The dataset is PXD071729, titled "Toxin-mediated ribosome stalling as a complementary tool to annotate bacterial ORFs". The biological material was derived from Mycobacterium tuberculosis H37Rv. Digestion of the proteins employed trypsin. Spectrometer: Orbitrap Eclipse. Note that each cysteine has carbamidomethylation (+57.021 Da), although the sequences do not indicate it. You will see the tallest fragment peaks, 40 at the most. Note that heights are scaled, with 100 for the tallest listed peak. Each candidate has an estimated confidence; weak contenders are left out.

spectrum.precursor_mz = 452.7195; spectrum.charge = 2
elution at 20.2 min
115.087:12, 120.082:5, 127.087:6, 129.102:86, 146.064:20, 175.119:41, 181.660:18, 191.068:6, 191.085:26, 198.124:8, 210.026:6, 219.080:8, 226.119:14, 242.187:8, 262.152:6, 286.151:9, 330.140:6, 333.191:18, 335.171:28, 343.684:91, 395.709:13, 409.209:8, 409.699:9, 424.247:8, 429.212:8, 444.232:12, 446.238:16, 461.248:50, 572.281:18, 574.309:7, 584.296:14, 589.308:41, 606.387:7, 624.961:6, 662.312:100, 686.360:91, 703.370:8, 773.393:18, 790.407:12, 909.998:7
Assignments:
ion	m/z
y1	175.119
a2	191.085
PQ-CO internal	198.124
b2	219.080
PQ internal	226.119
y2	262.152
y5-H2O^2	286.151
y3	333.191
y6-NH3^2	335.171
y6^2	343.684
y4	461.248
y5-NH3	572.281
y5	589.308
y6	686.360
y7	773.393
Possible identities: {"MSPQQASR": "99%"}
Elemental formula: C35H61N13O13S
Calculated monoisotopic mass: 903.4233 Da
Error: +1.3 ppm
Share of listed intensity explained: 53%
Backbone bonds with an ion: 7 of 7
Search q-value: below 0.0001